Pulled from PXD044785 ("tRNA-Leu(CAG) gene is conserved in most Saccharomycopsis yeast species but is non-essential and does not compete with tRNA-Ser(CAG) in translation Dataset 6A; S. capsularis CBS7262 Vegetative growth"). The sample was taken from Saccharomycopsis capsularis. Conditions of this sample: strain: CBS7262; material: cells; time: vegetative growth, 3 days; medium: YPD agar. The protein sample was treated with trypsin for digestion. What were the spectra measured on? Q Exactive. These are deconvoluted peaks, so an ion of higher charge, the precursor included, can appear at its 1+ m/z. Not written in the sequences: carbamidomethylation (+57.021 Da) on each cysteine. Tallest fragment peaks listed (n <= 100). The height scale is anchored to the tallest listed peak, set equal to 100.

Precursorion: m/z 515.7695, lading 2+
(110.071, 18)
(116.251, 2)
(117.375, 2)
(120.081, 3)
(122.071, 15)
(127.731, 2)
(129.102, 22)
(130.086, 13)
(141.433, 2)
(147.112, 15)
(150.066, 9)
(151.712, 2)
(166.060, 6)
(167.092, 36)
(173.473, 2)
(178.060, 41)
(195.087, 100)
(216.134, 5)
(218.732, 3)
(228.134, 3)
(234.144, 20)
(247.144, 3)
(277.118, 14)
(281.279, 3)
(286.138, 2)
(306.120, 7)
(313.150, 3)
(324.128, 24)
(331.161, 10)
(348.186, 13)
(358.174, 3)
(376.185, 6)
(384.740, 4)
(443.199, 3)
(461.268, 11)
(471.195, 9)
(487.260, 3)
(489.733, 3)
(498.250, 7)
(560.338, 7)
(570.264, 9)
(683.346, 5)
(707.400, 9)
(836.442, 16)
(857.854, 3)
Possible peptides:
* GHEFVLNSK 99%
Calculated mass: 1029.5243 Da | Mass error: +0.1 ppm | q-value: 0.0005 | Source protein: sterol 14alpha-demethylase (DASC09_039940, A0AAV5QPJ8) | Order not fixed by the main ion series: none
Explained peaks: 110.07 = immonium H | 120.08 = immonium F | 129.10 = y1-H2O | 130.09 = y1-NH3 | 147.11 = y1 | 167.09 = a2 | 195.09 = b2 | 216.13 = y2-H2O | 228.13 = internal LN | 234.14 = y2 | 247.14 = internal FV | 277.12 = internal EF | 306.12 = b3-H2O | 324.13 = b3 | 331.16 = y3-NH3 | 348.19 = y3 | 358.17 = internal EFV-H2O | 376.19 = internal EFV | 443.20 = a4 | 461.27 = y4 | 471.20 = b4 | 487.26 = y8++ | 560.34 = y5 | 570.26 = b5 | 683.35 = b6 | 707.40 = y6 | 836.44 = y7